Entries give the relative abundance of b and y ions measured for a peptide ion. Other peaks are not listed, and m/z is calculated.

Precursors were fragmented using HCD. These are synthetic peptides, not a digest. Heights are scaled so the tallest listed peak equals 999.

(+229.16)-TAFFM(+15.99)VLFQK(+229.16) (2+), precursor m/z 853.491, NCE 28
331.218	666	b1
376.276	999	y1
402.255	666	b2
504.334	666	y2
549.323	666	b3
651.403	999	y3
696.392	666	b4
764.487	999	y4
863.555	333	y5
942.496	333	b6
1055.580	333	b7

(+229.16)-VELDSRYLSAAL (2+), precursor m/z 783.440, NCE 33
132.102	40	y1
203.139	130	y2
274.176	20	y3
329.239	370	b1
361.208	20	y4
458.281	250	b2
465.266	170	b6 2+
474.292	10	y5
546.798	50	b7 2+
571.365	70	b3
603.340	100	b8 2+
646.856	130	b9 2+
682.375	260	b10 2+
686.392	999	b4
717.893	380	b11 2+
773.424	20	b5
793.457	10	y7
880.489	549	y8
995.516	30	y9
1108.600	50	y10
1237.642	70	y11

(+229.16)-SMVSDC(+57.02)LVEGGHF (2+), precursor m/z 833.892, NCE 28
303.145	589	y2
317.202	80	b1
360.167	170	y3
417.188	480	y4
448.243	80	b2
546.231	360	y5
547.311	150	b3
634.343	70	b4
645.299	150	y6
749.370	390	b5
751.352	999	b12 2+
758.383	40	y7
909.401	220	b6
918.414	160	y8
1022.485	360	b7
1033.441	30	y9
1120.473	30	y10
1121.553	420	b8
1219.541	40	y11
1250.596	430	b9
1307.617	150	b10
1364.639	470	b11

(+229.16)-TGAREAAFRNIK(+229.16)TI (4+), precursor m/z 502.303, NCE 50
132.102	150	y1
233.150	220	y2
308.192	350	b4 2+
331.218	380	b1
372.714	210	b5 2+
388.239	999	b2
397.226	90	b9 3+
408.232	280	b6 2+
435.240	120	b10 3+
443.751	739	b7 2+
459.276	679	b3
472.935	30	b11 3+
487.321	60	y6 2+
517.285	360	b8 2+
540.325	30	y12 3+
560.856	40	y7 2+
590.407	470	y3
595.336	60	b9 2+
596.374	110	y8 2+
631.893	100	y9 2+
696.414	90	y10 2+
703.492	50	y4
708.899	200	b11 2+
744.420	40	b5
817.534	90	y5

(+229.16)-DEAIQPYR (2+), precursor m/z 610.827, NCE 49
175.119	789	y1
338.182	40	y2
345.197	549	b1
435.235	170	y3
474.240	979	b2
545.277	999	b3
563.294	20	y4
658.361	180	b4
676.378	20	y5
747.415	40	y6
786.419	40	b5
876.457	50	y7

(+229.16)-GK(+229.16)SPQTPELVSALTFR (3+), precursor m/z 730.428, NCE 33
175.119	290	y1
287.192	50	b1
322.187	70	y2
322.728	70	b2 2+
366.244	240	b3 2+
414.771	20	b4 2+
423.235	80	y3
478.800	939	b5 2+
529.324	659	b6 2+
536.319	70	y4
577.850	20	b7 2+
607.356	110	y5
642.372	659	b8 2+
644.450	90	b2
694.388	420	y6
698.914	370	b9 2+
748.448	180	b10 2+
791.964	140	b11 2+
793.457	340	y7
827.482	70	b12 2+
884.024	30	b13 2+
906.541	370	y8
956.593	140	b5
1008.083	130	b15 2+
1035.583	170	y9
1057.641	110	b6
1132.636	999	y10
1233.684	180	y11
1283.736	20	b8
1361.742	40	y12
1458.795	180	y13
1545.827	70	y14

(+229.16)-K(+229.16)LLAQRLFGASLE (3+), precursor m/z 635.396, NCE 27
148.060	999	y1
261.145	566	y2
294.218	233	b1 2+
348.177	200	y3
350.760	333	b2 2+
407.302	832	b3 2+
419.214	67	y4
442.820	266	b4 2+
476.235	67	y5
506.850	100	b5 2+
584.900	133	b6 2+
623.304	67	y6
641.442	133	b7 2+
714.976	266	b8 2+
743.487	67	b9 2+
779.006	566	b10 2+
822.522	999	b11 2+
879.064	599	b12 2+
1091.584	133	y10
1204.668	67	y11
1317.753	33	y12

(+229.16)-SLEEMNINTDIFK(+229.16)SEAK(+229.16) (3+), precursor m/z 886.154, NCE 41
317.202	779	b1
376.276	529	y1
430.286	440	b2
447.313	529	y2
510.826	120	y5 2+
559.329	679	b3
576.355	190	y3
584.361	110	y6 2+
640.903	340	y7 2+
663.387	539	y4
688.371	999	b4
748.940	60	y9 2+
805.961	70	y10 2+
819.412	519	b5
862.503	60	y11 2+
933.455	699	b6
1020.645	110	y5
1046.539	130	b7
1160.582	50	b8
1167.714	120	y6
1280.798	50	y7
1376.656	100	b10
1489.741	40	b11

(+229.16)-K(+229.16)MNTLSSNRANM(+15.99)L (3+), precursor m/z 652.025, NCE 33
132.102	50	y1
279.137	117	y2
294.218	316	b1 2+
359.738	283	b2 2+
393.180	100	y3
416.759	616	b3 2+
467.283	999	b4 2+
523.825	982	b5 2+
567.341	466	b6 2+
587.428	67	b1
610.857	216	b7 2+
667.879	250	b8 2+
745.929	67	b9 2+
781.448	67	b10 2+
821.393	100	y7
838.469	100	b11 2+
908.425	350	y8
933.559	50	b4
1021.510	117	y9
1122.557	67	y10
1236.600	50	y11
1367.641	50	y12

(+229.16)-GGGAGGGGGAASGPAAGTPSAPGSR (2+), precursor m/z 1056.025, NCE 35
175.119	260	y1
262.151	30	y2
287.192	210	b1
319.172	40	y3
344.213	160	b2
401.235	230	b3
416.225	869	y4
472.272	360	b4
487.262	230	y5
529.293	270	b5
574.294	70	y6
586.315	240	b6
606.802	20	y14 2+
642.321	20	y15 2+
643.336	220	b7
671.347	999	y7
700.358	200	b8
757.379	300	b9
772.395	130	y8
828.416	589	b10
829.416	539	y9
899.453	619	b11
900.453	380	y10
971.490	90	y11
986.485	500	b12
1043.507	480	b13
1068.543	350	y12
1125.565	460	y13
1140.560	30	b14
1211.597	330	b15
1212.597	529	y14
1282.634	350	b16
1283.634	450	y15
1339.655	220	b17
1354.671	110	y16
1411.692	160	y17
1440.703	440	b18
1468.714	150	y18
1525.735	160	y19
1582.757	190	y20
1624.788	110	b20
1639.778	290	y21
1695.825	180	b21
1710.815	90	y22
1767.837	90	y23
1824.858	120	y24
1936.931	120	b24

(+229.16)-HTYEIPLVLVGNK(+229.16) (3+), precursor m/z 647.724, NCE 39
316.174	40	b3 2+
367.229	70	b1
376.276	170	y1
380.695	340	b4 2+
437.237	460	b5 2+
468.277	70	b2
485.763	450	b6 2+
490.319	210	y2
542.305	150	b7 2+
547.340	999	y3
591.840	20	b8 2+
631.340	70	b3
646.409	440	y4
648.382	110	b9 2+
759.493	220	y5
760.383	559	b4
858.561	60	y6
873.467	759	b5
970.520	20	b6
1068.698	20	y8
1083.604	130	b7
1182.672	50	b8

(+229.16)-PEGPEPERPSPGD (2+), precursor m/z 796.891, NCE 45
191.066	40	y2
288.119	999	y3
327.223	50	b1
375.151	110	y4
456.266	500	b2
472.204	80	y5
513.287	360	b3
610.340	70	b4
628.305	150	y6
739.382	480	b5
854.400	200	y8
965.478	90	b7
1080.496	40	y10
1137.517	80	y11

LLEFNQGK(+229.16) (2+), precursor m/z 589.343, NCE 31
227.175	490	b2
356.218	260	b3
376.276	280	y1
433.297	999	y2
561.356	450	y3
675.399	480	y4
822.467	370	y5
951.510	240	y6

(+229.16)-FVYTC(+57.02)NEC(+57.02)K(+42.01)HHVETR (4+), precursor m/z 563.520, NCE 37
175.119	190	y1
276.167	370	y2
321.172	90	y5 2+
377.239	420	b1
389.701	120	y6 2+
405.209	200	y3
474.754	80	y7 2+
476.307	999	b2
504.278	290	y4
554.769	180	y8 2+
619.291	80	y9 2+
639.370	569	b3
641.337	430	y5
676.312	150	y10 2+
740.418	170	b4
756.328	100	y11 2+
778.395	230	y6
806.851	30	y12 2+
900.449	30	b5
948.501	40	y7
1108.532	30	y8